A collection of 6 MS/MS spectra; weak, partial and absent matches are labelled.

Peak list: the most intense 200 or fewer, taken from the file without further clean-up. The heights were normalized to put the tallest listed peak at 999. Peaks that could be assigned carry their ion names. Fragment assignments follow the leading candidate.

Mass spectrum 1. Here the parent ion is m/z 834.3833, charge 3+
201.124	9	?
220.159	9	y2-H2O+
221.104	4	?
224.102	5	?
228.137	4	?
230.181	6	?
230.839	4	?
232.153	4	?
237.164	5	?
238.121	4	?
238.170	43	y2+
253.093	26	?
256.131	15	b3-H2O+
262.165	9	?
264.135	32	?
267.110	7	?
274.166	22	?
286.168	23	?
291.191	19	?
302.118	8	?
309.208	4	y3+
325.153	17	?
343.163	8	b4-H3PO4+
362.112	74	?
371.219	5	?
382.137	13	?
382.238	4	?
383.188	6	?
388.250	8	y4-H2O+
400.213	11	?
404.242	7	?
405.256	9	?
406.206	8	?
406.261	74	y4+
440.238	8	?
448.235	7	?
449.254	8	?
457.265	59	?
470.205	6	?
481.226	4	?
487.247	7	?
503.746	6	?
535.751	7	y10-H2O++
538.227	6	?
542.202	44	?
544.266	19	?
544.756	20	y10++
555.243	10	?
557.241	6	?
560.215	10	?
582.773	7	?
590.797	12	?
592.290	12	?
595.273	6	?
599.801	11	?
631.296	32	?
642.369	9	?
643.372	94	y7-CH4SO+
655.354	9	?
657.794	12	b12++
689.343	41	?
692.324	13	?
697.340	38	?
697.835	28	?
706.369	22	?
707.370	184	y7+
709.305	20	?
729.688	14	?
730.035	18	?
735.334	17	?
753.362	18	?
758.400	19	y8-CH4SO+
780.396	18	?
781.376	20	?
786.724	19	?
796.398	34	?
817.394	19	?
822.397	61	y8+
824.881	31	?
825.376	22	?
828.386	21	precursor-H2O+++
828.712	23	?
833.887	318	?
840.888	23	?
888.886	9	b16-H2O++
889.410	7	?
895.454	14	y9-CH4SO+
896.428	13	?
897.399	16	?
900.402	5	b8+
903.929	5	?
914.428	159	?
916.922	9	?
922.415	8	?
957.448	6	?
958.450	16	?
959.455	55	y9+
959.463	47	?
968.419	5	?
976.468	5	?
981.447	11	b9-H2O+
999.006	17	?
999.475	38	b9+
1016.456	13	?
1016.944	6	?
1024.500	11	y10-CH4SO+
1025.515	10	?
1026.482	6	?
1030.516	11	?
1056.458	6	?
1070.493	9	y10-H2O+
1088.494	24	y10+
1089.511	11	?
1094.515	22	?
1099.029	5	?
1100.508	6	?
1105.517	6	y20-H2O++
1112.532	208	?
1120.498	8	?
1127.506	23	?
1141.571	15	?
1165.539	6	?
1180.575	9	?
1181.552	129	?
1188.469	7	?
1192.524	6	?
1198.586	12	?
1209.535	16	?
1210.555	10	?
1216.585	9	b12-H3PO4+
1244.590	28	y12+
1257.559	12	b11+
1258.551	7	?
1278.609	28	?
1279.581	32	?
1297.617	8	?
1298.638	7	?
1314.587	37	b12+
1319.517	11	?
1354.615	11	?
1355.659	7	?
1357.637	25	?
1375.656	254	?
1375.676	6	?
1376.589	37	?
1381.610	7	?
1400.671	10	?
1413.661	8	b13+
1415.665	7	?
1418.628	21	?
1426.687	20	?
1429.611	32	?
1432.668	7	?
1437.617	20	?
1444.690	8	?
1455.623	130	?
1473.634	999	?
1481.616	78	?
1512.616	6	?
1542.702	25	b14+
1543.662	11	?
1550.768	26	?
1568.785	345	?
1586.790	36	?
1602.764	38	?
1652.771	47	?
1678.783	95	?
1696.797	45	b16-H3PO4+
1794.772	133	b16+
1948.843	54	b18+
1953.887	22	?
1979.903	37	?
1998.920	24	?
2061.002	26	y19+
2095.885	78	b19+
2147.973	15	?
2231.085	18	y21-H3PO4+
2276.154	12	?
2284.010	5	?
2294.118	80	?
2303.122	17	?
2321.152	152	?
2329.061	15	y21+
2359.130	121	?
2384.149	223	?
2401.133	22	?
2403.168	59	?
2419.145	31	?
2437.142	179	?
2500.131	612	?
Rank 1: TATS(ph)PK(+4)ETVEEGVEHDPGM(ox)PASK(+4)
Conf.: 0.50
Other contenders: T(ph)ATSPK(+4)ETVEEGVEHDPGM(ox)PASK(+4) (confidence 0.25); TAT(ph)SPK(+4)ETVEEGVEHDPGM(ox)PASK(+4) (confidence 0.15)
Positional isomers that this scan does not fully resolve.
Source protein: Histone-lysine N-methyltransferase, H3 lysine-36 specific (NSD1, Q96L73)

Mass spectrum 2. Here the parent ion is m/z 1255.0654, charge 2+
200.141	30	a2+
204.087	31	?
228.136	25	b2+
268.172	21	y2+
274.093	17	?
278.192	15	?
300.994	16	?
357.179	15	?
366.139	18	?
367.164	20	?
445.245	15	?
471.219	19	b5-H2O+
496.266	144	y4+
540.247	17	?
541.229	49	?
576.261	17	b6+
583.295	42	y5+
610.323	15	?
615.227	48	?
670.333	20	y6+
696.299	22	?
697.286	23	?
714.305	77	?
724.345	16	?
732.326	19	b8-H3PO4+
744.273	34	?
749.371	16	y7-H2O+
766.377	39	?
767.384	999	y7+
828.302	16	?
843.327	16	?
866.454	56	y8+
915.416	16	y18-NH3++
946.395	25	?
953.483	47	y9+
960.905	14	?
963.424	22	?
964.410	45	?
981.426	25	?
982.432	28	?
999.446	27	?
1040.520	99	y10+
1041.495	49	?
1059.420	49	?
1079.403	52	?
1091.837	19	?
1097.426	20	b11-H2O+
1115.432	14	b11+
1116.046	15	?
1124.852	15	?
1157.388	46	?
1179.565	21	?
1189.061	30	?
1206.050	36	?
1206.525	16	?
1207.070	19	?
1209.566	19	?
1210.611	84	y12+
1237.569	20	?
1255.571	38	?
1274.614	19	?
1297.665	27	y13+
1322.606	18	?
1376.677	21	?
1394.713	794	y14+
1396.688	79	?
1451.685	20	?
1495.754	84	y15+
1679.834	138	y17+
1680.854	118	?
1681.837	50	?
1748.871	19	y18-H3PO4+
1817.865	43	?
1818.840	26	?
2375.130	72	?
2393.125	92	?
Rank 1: QVSSSSSS(ph)PSTPSGLSSVPSSPMSR(+6)
Conf.: 0.80
Other contenders: QVSSSSS(ph)SPSTPSGLSSVPSSPMSR(+6) (confidence 0.15)
Positional isomers that this scan does not fully resolve.
Source protein: Ataxin-7 (ATXN7, O15265)

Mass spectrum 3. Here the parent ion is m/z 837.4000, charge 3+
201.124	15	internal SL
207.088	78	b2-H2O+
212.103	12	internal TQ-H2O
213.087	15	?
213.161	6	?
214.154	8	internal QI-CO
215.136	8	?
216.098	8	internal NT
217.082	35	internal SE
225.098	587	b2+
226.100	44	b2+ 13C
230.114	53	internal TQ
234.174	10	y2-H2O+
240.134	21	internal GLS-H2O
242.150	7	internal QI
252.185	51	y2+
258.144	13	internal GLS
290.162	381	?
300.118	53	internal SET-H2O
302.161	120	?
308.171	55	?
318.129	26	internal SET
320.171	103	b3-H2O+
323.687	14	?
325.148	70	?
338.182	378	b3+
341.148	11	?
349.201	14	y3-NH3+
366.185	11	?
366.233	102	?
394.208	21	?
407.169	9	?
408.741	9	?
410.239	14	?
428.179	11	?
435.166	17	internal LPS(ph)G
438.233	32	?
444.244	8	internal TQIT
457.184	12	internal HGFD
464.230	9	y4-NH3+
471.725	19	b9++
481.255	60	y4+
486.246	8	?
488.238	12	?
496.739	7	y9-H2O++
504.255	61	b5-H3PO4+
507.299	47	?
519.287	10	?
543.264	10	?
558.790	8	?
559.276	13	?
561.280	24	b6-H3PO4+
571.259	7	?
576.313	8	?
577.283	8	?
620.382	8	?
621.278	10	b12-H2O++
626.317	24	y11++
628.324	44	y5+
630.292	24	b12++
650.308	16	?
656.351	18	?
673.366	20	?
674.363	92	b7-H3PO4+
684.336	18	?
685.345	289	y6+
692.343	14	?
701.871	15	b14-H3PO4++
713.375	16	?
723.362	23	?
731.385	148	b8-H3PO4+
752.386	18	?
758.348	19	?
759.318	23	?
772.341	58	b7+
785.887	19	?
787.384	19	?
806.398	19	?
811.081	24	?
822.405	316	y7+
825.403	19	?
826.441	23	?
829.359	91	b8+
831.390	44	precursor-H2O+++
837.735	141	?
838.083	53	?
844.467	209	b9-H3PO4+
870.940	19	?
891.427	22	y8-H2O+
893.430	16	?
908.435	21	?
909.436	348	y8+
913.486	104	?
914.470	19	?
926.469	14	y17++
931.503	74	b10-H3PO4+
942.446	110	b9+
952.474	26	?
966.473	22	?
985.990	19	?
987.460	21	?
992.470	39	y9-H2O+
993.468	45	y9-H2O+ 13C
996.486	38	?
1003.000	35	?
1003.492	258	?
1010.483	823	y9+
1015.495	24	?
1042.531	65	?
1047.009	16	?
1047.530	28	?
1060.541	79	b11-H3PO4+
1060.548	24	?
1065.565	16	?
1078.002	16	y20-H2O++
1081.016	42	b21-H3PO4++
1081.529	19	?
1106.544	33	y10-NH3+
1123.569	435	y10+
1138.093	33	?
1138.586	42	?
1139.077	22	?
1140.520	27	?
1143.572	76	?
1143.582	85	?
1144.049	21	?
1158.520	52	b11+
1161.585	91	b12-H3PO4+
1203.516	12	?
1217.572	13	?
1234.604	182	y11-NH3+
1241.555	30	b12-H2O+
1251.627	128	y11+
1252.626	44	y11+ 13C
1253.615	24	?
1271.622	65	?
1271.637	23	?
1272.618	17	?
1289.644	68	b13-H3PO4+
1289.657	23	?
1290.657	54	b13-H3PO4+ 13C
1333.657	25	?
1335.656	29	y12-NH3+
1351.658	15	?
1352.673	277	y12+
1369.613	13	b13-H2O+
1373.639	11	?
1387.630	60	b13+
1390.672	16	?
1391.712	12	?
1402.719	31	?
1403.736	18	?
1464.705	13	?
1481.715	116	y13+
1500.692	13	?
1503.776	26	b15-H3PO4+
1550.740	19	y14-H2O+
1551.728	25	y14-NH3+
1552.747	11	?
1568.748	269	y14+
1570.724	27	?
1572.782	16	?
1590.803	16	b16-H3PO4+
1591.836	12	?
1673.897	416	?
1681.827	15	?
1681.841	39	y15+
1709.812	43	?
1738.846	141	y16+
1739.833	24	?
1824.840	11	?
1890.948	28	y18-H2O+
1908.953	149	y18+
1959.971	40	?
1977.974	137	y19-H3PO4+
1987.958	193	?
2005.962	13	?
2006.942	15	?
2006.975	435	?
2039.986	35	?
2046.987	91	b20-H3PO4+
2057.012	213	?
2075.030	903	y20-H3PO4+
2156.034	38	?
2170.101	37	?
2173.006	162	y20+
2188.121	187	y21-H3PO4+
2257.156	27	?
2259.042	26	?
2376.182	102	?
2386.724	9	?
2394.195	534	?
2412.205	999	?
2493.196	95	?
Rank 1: HSLPS(ph)GLGLSETQITSHGFDNTK(+4)
Conf.: 0.99
Calculated monoisotopic mass: 2509.1788 Da
Backbone bonds with an ion: 18 of 22
Source protein: Arfaptin-1 (ARFIP1, P53367)

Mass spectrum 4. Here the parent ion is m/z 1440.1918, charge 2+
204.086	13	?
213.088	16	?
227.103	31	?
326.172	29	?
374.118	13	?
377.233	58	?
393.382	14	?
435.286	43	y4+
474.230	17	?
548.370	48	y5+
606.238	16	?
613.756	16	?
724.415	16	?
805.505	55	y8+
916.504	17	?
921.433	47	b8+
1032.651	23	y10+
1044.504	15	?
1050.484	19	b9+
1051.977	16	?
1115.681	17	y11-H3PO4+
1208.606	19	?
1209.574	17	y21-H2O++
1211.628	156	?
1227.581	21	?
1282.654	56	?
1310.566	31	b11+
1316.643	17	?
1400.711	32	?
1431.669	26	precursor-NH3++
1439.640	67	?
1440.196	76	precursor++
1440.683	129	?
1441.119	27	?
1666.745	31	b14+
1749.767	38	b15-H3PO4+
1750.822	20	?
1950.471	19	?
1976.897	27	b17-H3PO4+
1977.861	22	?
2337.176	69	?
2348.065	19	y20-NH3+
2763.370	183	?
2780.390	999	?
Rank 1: ITNDAR(+6)EDEMEENLT(ph)QVGSILGNLK(+4)
Conf.: 0.90
Calculated monoisotopic mass: 2878.3665 Da
Backbone bonds with an ion: 8 of 24
Source protein: Synaptosomal-associated protein 23 (SNAP23, O00161)

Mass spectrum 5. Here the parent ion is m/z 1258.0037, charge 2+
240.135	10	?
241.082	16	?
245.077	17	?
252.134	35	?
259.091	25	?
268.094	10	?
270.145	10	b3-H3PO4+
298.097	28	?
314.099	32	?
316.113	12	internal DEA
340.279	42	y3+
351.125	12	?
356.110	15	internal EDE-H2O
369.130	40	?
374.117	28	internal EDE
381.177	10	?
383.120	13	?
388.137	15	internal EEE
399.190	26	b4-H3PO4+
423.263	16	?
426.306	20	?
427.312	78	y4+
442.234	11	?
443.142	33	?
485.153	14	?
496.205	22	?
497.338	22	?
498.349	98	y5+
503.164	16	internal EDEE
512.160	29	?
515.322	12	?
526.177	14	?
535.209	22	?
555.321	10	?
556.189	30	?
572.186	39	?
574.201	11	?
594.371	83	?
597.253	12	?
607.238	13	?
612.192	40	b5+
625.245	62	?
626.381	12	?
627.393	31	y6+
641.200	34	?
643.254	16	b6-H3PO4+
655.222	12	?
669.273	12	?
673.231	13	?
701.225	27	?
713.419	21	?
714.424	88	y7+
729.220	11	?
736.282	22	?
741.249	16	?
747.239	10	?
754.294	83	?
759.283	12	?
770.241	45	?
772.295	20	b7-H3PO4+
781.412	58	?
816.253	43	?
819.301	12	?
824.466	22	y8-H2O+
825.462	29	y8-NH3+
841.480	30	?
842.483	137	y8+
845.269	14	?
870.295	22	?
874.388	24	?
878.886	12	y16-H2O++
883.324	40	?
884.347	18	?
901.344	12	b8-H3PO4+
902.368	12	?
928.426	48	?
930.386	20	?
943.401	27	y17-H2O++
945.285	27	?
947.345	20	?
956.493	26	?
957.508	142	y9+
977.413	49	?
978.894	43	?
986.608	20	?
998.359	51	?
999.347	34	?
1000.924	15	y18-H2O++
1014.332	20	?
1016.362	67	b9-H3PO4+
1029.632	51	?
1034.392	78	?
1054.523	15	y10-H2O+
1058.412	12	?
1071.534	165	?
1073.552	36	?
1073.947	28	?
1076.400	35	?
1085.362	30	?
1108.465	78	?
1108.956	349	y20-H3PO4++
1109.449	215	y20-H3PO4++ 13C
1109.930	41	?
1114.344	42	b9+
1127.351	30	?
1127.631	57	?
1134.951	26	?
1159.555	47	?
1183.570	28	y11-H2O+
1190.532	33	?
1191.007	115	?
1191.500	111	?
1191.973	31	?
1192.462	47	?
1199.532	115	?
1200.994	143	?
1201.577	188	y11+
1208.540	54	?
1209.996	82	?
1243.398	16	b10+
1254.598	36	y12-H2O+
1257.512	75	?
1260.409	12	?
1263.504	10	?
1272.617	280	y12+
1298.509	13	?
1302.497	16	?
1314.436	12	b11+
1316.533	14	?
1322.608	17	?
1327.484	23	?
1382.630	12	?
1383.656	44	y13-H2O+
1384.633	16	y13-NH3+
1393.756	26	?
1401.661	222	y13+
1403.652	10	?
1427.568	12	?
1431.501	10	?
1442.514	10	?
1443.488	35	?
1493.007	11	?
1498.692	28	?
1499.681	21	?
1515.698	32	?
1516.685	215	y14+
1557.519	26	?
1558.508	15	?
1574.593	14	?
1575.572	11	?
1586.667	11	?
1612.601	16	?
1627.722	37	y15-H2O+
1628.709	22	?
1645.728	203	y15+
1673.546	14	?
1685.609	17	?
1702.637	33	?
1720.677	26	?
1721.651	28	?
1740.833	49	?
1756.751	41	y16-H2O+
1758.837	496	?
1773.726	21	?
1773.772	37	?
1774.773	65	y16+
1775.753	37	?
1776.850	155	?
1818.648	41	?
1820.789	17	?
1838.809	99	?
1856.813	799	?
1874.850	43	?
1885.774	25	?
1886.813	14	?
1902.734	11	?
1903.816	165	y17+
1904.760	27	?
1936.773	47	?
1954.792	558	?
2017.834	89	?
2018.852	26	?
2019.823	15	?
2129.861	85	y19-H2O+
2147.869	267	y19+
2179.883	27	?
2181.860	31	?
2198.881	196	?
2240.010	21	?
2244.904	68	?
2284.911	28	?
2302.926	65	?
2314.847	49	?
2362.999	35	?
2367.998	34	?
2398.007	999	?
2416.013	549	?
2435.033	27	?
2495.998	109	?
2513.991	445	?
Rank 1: LSS(ph)EDEEEDEAEDDQSEASGK(+4)K(+4)
Conf.: 0.95
Calculated monoisotopic mass: 2513.9894 Da
Backbone bonds with an ion: 15 of 21
Source protein: Neuroguidin (NGDN, Q8NEJ9)

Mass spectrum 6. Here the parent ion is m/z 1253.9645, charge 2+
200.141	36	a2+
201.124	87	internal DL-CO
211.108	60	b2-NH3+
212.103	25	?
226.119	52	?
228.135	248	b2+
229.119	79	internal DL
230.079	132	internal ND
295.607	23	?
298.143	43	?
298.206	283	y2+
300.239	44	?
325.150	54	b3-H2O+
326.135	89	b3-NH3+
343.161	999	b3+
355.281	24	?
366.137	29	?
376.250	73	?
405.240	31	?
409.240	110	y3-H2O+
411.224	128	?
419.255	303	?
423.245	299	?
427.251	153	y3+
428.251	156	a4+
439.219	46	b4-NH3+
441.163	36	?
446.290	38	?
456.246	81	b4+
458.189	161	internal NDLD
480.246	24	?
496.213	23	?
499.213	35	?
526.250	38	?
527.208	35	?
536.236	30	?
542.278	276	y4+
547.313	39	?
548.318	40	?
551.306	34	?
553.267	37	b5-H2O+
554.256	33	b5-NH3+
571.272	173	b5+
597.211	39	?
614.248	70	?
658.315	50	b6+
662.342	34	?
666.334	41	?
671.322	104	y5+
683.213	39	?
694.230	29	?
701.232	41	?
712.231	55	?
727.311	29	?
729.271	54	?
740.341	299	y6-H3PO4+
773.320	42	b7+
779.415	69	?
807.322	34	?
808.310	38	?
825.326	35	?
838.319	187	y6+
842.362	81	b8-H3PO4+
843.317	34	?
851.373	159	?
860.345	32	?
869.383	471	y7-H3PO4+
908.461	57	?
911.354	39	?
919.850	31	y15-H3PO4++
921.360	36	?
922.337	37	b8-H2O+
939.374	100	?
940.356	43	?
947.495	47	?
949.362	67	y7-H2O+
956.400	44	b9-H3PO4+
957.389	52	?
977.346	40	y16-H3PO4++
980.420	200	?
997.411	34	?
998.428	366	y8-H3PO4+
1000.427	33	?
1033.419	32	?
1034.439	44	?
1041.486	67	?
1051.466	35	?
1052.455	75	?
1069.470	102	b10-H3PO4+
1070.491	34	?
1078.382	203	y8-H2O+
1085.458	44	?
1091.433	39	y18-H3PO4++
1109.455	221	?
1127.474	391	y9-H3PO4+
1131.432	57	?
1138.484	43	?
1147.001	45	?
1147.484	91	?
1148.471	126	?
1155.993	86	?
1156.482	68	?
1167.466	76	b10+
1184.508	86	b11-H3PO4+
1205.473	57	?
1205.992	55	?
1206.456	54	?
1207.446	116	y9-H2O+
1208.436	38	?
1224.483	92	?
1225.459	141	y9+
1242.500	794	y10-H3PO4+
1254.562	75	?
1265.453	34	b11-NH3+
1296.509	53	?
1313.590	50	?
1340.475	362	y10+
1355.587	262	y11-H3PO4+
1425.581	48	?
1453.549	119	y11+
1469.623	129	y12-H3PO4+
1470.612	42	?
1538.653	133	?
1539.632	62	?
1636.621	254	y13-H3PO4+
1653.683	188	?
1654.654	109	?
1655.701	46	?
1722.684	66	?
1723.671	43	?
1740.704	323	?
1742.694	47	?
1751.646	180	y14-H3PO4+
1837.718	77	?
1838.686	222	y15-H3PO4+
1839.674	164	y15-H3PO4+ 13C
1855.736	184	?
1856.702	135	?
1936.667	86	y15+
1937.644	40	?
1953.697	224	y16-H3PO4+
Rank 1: LNDLDSDS(ph)NLDEEES(ph)EDEFK(+4)
Conf.: 0.95
Calculated monoisotopic mass: 2505.9135 Da
Backbone bonds with an ion: 14 of 19
Source protein: Remodeling and spacing factor 1 (RSF1, Q96T23)

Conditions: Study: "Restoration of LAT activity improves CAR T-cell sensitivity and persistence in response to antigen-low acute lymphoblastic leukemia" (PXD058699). The sample was prepared from Homo sapiens. The proteins had been digested by trypsin. The mass spectrometer used for acquisition was Q Exactive HF-X. Processing: isotope clusters collapsed and converted to charge 1; other peaks left as measured.